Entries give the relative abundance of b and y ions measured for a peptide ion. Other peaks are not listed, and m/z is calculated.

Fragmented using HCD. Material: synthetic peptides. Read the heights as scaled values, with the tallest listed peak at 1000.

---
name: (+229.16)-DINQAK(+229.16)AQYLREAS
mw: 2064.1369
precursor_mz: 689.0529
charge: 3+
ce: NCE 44
data:
- [106.05, 60, "y1"]
- [177.09, 20, "y2"]
- [345.20, 1000, "b1"]
- [458.28, 250, "b2"]
- [462.23, 70, "y4"]
- [564.84, 230, "b6^2+"]
- [572.32, 280, "b3"]
- [575.31, 50, "y5"]
- [600.36, 120, "b7^2+"]
- [647.87, 10, "y9^2+"]
- [664.39, 180, "b8^2+"]
- [700.38, 180, "b4"]
- [738.38, 40, "y6"]
- [745.92, 50, "b9^2+"]
- [771.42, 110, "b5"]
- [802.46, 20, "b10^2+"]
- [804.44, 20, "y12^2+"]
- [860.98, 20, "y13^2+"]
- [866.44, 40, "y7"]
- [937.47, 60, "y8"]
- [1365.77, 10, "y10"]

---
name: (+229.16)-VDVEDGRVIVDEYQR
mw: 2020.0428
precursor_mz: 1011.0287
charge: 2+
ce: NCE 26
data:
- [175.12, 120, "y1"]
- [303.18, 20, "y2"]
- [329.24, 30, "b1"]
- [444.27, 170, "b2"]
- [466.24, 180, "y3"]
- [543.33, 30, "b3"]
- [595.28, 1000, "y4"]
- [617.83, 190, "y10^2+"]
- [672.38, 90, "b4"]
- [675.34, 30, "y11^2+"]
- [710.31, 30, "y5"]
- [713.89, 30, "b11^2+"]
- [739.87, 20, "y12^2+"]
- [787.40, 650, "b5"]
- [789.40, 700, "y13^2+"]
- [809.38, 20, "y6"]
- [846.91, 50, "y14^2+"]
- [859.94, 20, "b13^2+"]
- [922.46, 20, "y7"]
- [923.97, 50, "b14^2+"]
- [1000.53, 30, "b7"]
- [1021.53, 20, "y8"]
- [1234.65, 240, "y10"]
- [1311.75, 20, "b10"]
- [1349.68, 10, "y11"]
- [1426.77, 220, "b11"]

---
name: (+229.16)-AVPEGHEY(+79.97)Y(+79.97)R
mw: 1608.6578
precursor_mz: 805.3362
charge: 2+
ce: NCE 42
data:
- [175.12, 230, "y1"]
- [301.21, 1000, "b1"]
- [400.28, 500, "b2"]
- [410.73, 60, "b6^2+"]
- [418.15, 50, "y2"]
- [475.25, 110, "b7^2+"]
- [596.77, 40, "b8^2+"]
- [605.70, 10, "y8^2+"]
- [626.37, 80, "b4"]
- [661.18, 80, "y3"]
- [683.39, 110, "b5"]
- [790.22, 20, "y4"]
- [820.45, 40, "b6"]
- [927.28, 30, "y5"]
- [984.30, 90, "y6"]
- [1210.40, 80, "y8"]

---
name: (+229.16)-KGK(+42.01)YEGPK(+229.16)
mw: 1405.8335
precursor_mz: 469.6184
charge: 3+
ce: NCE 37
data:
- [237.17, 400, "y2^2+"]
- [265.68, 70, "y3^2+"]
- [293.20, 540, "b3^2+"]
- [376.28, 690, "y1"]
- [415.29, 220, "b2"]
- [439.25, 20, "b5^2+"]
- [473.33, 770, "y2"]
- [530.35, 1000, "y3"]
- [585.39, 850, "b3"]
- [659.39, 320, "y4"]
- [748.46, 100, "b4"]
- [822.46, 140, "y5"]
- [877.50, 40, "b5"]
- [934.52, 30, "b6"]

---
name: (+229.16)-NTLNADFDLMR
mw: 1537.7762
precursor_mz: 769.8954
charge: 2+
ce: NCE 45
data:
- [175.12, 1000, "y1"]
- [306.16, 160, "y2"]
- [344.21, 490, "b1"]
- [419.24, 930, "y3"]
- [445.26, 550, "b2"]
- [491.23, 20, "y8^2+"]
- [534.27, 60, "y4"]
- [558.34, 260, "b3"]
- [672.39, 320, "b4"]
- [681.34, 370, "y5"]
- [743.42, 60, "b5"]
- [796.37, 20, "y6"]
- [858.45, 230, "b6"]
- [867.40, 30, "y7"]
- [981.45, 30, "y8"]
- [1005.52, 20, "b7"]
- [1094.53, 10, "y9"]
- [1120.55, 70, "b8"]
- [1195.58, 10, "y10"]

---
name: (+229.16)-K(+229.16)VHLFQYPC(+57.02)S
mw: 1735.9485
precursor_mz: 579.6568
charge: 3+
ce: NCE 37
data:
- [106.05, 40, "y1"]
- [266.08, 280, "y2"]
- [294.22, 30, "b1^2+"]
- [343.75, 80, "b2^2+"]
- [363.13, 340, "y3"]
- [412.28, 1000, "b3^2+"]
- [468.82, 830, "b4^2+"]
- [526.20, 20, "y4"]
- [542.36, 770, "b5^2+"]
- [587.43, 70, "b1"]
- [606.39, 950, "b6^2+"]
- [686.50, 40, "b2"]
- [687.92, 100, "b7^2+"]
- [823.56, 40, "b3"]
- [936.64, 20, "b4"]
- [1083.71, 20, "b5"]

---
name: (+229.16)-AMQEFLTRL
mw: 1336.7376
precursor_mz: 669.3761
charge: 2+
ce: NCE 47
data:
- [132.10, 20, "y1"]
- [288.20, 130, "y2"]
- [301.21, 780, "b1"]
- [389.25, 160, "y3"]
- [432.25, 660, "b2"]
- [502.33, 50, "y4"]
- [519.28, 20, "y8^2+"]
- [560.31, 630, "b3"]
- [603.83, 20, "b8^2+"]
- [649.40, 110, "y5"]
- [689.35, 1000, "b4"]
- [778.45, 30, "y6"]
- [836.42, 270, "b5"]
- [906.50, 40, "y7"]
- [949.50, 40, "b6"]
- [1037.54, 40, "y8"]

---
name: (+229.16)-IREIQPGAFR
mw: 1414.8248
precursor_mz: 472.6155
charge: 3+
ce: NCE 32
data:
- [175.12, 260, "y1"]
- [274.15, 150, "y5^2+"]
- [314.70, 320, "b3^2+"]
- [322.19, 30, "y2"]
- [371.24, 50, "b4^2+"]
- [393.22, 30, "y3"]
- [435.27, 420, "b5^2+"]
- [450.25, 150, "y4"]
- [483.80, 30, "b6^2+"]
- [512.31, 270, "b7^2+"]
- [547.30, 1000, "y5"]
- [547.83, 350, "b8^2+"]
- [621.36, 110, "b9^2+"]
- [628.40, 100, "b3"]
- [675.36, 120, "y6"]
- [741.48, 90, "b4"]
- [788.44, 120, "y7"]
- [869.54, 120, "b5"]
- [917.48, 30, "y8"]
- [1094.65, 30, "b8"]

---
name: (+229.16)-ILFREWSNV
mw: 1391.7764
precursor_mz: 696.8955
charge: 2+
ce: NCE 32
data:
- [232.13, 240, "y2"]
- [319.16, 100, "y3"]
- [343.25, 790, "b1"]
- [380.26, 160, "b4^2+"]
- [444.78, 330, "b5^2+"]
- [456.34, 340, "b2"]
- [537.82, 180, "b6^2+"]
- [581.33, 220, "b7^2+"]
- [603.41, 180, "b3"]
- [638.36, 1000, "b8^2+"]
- [759.51, 40, "b4"]
- [790.38, 90, "y6"]
- [888.55, 30, "b5"]
- [937.45, 220, "y7"]
- [1050.54, 690, "y8"]
- [1074.63, 70, "b6"]
- [1161.66, 50, "b7"]